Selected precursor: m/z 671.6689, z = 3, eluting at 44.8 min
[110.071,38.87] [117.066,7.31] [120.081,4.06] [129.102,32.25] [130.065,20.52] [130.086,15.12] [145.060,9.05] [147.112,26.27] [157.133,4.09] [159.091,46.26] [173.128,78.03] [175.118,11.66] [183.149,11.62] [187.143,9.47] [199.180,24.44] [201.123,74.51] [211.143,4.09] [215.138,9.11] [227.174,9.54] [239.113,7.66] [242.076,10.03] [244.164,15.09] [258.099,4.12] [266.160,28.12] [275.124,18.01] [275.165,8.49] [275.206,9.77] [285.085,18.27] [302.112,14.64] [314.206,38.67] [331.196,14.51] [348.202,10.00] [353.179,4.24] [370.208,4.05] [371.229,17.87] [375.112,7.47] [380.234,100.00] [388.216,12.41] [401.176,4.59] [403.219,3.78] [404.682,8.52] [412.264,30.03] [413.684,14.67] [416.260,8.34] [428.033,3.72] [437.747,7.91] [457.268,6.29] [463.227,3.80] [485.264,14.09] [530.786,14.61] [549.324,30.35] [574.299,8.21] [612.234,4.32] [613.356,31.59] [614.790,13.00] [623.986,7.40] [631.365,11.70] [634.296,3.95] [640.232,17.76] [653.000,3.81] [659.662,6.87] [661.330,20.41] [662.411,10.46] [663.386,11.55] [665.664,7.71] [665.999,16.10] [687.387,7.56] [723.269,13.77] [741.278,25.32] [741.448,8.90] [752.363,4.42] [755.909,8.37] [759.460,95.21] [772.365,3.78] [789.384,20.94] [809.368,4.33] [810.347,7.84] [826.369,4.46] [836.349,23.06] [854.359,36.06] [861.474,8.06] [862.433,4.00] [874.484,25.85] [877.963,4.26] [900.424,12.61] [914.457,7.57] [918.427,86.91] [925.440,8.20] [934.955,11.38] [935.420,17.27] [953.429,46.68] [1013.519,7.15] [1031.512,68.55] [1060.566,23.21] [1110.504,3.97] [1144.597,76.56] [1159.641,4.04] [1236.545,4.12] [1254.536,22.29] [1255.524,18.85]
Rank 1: GSDDQHTIVWDPLHHKK [99%]
Calculated monoisotopic mass: 2011.9864 Da
Precursor error: -0.8 ppm
Explained intensity: 56%
Protein: WD and tetratricopeptide repeats protein 1 (WDTC1, Q8N5D0)
Protein positions: 65-81
Precursor neutral mass: 2011.985 Da
Assigned peaks: 110.071: imm. H, 117.066: a2, 129.102: y1-H2O, 130.086: y1-NH3, 145.060: b2, 147.112: y1, 159.091: imm. W, 183.149: internal-PL-CO, 187.143: internal-TI-CO, 211.143: internal-PL, 215.138: internal-TI, 239.113: internal-HT, 242.076: b3-H2O, 266.160: internal-HK, 275.124: internal-HH, 275.165: y4 2+, 275.206: y2, 302.112: internal-WD, 314.206: internal-TIV, 348.202: internal-PLH, 375.112: b4, 380.234: y6 2+, 403.219: internal-HHK, 412.264: y3, 437.747: y7 2+, 463.227: internal-DPLH, 485.264: internal-PLHH, 530.786: y8 2+, 549.324: y4, 612.234: a6, 613.356: internal-PLHHK, 640.232: b6, 662.411: y5, 665.664: p-H2O 3+, 665.999: p-NH3 3+, 687.387: y11 2+, 723.269: b7-H2O, 741.278: b7, 755.909: y12 2+, 759.460: y6, 826.369: a8, 836.349: b8-H2O, 854.359: b8, 874.484: y7, 925.440: b16-NH3 2+, 935.420: b9-H2O, 953.429: b9, 1060.566: y8, 1159.641: y9, 1254.536: b11

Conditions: The sample comes from Homo sapiens. Precursor fragmentation: HCD.